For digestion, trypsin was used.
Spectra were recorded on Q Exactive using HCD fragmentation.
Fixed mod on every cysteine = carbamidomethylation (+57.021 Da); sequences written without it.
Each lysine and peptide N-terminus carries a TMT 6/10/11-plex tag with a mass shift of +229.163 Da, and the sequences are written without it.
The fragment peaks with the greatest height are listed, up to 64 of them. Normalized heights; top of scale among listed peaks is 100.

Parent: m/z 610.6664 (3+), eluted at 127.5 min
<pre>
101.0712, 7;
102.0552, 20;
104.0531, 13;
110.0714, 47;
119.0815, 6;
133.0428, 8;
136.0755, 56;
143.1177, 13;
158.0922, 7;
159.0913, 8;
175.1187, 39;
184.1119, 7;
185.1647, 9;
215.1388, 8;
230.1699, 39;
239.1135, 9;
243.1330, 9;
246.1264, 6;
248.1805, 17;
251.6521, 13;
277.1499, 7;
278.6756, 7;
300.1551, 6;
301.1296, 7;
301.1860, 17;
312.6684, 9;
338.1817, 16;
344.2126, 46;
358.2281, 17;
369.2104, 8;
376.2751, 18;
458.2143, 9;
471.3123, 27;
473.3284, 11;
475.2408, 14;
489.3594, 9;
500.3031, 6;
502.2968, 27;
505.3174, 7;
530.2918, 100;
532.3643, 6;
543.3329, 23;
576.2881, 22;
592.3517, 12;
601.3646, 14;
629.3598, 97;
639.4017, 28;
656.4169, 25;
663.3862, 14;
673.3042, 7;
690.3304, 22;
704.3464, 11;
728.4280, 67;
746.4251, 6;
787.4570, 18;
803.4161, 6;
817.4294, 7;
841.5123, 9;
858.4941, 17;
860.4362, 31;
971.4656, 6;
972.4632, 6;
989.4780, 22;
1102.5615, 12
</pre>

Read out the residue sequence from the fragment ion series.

A neutral mass of 1828.977 Da follows from the precursor at m/z 610.6664 with charge 3+.

Take water plus a proton (19.018) as the start and read the y series from the C-terminus:
y1 175.1187: +156.1009 = R
y2 338.1817: +163.0630 = Y
y3 475.2408: +137.0591 = H
y4 576.2881: +101.0473 = T
y5 690.3304: +114.0423 = N
y6 803.4161: +113.0857 = L/I
y7 860.4362: +57.0201 = G
y8 989.4780: +129.0418 = E
y9 1102.5615: +113.0835 = L/I
Going from the last y ion to the whole peptide (MH+): 727.42 = a stretch of undetermined residues

Reading the b ions from the N-terminus, with a proton (1.007) as the start:
b1 344.2126: +343.2053 = N with the terminal +229.16
b2 530.2918: +186.0792 = W
b3 629.3598: +99.0680 = V
b4 728.4280: +99.0682 = V
b5 841.5123: +113.0843 = L/I

The match is the peptide NWVVLEGLNTHYR. Its calculated mass is 1828.979 Da. Caveat: nothing in these steps tells L from I.

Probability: 0.99
Ions assigned:
Imm-E 102.0552
Imm-H 110.0714
Imm-Y 136.0755
y1-17 158.0922
Imm-W 159.0913
y1 175.1187
internal LE-28 215.1388
whole tag 230.1699
internal TH 239.1135
internal LE 243.1330
internal LEG 300.1551
internal HY 301.1296
y2 338.1817
b1 344.2126
y3-17 458.2143
y3 475.2408
a2 502.2968
b2 530.2918
y4 576.2881
a3 601.3646
b3 629.3598
y5-17 673.3042
y5 690.3304
b4 728.4280
y6 803.4161
b5 841.5123
y7 860.4362
y8-18 971.4656
y8-18 isotope 972.4632
y8 989.4780
y9 1102.5615